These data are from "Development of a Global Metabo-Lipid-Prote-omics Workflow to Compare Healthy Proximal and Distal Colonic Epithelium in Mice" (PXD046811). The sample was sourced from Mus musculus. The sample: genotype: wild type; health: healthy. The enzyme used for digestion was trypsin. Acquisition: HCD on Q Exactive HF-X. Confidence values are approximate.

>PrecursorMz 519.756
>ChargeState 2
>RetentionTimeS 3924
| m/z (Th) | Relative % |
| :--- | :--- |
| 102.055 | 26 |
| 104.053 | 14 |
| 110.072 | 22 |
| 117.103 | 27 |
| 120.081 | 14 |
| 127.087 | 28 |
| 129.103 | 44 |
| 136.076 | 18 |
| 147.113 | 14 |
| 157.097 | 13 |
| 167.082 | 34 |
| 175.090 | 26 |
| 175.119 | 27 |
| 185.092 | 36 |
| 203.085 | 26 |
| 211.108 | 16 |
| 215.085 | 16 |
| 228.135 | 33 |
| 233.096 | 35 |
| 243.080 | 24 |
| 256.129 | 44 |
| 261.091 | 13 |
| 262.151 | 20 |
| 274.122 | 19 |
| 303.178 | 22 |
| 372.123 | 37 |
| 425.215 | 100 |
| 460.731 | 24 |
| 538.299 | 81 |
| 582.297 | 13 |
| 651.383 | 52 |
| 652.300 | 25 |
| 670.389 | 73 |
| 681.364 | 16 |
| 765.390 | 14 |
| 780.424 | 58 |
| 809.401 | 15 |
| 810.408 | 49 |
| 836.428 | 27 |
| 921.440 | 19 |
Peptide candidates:
* AMALSFDQR (almost certain)
Elemental formula: C44H71N13O14S | Calculated monoisotopic mass: 1037.4964 Da | Cleavages seen: 5 of 8 | Organism: Mus musculus
Fragment annotation:
| m/z | ion |
|---|---|
| 175.119 | y1 |
| 303.178 | y2 |
| 652.300 | y5 |
| 765.390 | y6 |
| 836.428 | y7 |
| 203.085 | b2 |
| 274.122 | b3 |
| 175.090 | a2 |
| 104.053 | imm(M) |
| 120.081 | imm(F) |
Probable second peptide in the scan: EMELIYSR, charge 2, m/z 520.76; its peaks: b2 261.091, y2 262.151, y3 425.215, y4 538.299, y5 651.383, y6 780.424